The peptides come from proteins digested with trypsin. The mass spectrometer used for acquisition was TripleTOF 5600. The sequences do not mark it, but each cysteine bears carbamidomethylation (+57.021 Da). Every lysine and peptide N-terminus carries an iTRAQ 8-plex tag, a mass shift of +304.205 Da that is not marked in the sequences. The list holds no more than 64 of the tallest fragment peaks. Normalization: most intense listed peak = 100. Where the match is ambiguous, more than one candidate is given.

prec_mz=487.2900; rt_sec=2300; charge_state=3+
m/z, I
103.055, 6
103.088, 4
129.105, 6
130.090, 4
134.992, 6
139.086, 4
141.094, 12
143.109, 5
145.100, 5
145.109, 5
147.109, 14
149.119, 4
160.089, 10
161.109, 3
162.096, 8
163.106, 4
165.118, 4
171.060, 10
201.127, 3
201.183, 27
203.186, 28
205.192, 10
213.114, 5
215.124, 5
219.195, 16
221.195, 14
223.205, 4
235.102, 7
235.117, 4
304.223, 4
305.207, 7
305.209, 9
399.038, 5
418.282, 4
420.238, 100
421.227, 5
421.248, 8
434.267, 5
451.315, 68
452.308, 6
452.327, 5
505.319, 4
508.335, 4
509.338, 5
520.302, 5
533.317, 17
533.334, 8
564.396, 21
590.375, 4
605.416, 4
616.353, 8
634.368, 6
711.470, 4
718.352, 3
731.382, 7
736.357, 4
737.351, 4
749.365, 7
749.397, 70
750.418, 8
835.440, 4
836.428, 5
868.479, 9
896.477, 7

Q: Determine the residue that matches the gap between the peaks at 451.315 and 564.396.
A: The gap is 113.081, which matches leucine or isoleucine (L/I), residue mass 113.084.

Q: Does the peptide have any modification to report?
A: Modifications to report: none.

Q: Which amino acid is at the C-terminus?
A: Lysine, written K.

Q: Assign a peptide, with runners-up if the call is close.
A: {"DLTDFLK": "near certain"}

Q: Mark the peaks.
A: 451.315 y1; 564.396 y2; 711.470 y3; 420.238 b1; 533.317 b2; 634.368 b3; 749.397 b4; 896.477 b5; 616.353 b3-H2O; 731.382 b4-H2O; 505.319 a2; 305.209 intact tag

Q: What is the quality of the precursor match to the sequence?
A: Calculated m/z 487.2921 implies an error of -4.2 ppm.

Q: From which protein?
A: Collagen alpha-3(VI) chain (Col6a3, E9PWQ3), residues 2570 to 2576.

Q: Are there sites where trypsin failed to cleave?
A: Zero missed sites.

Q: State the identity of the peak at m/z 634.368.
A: m/z 634.368 = b3; the first 3 residues (DLT), charge 1+.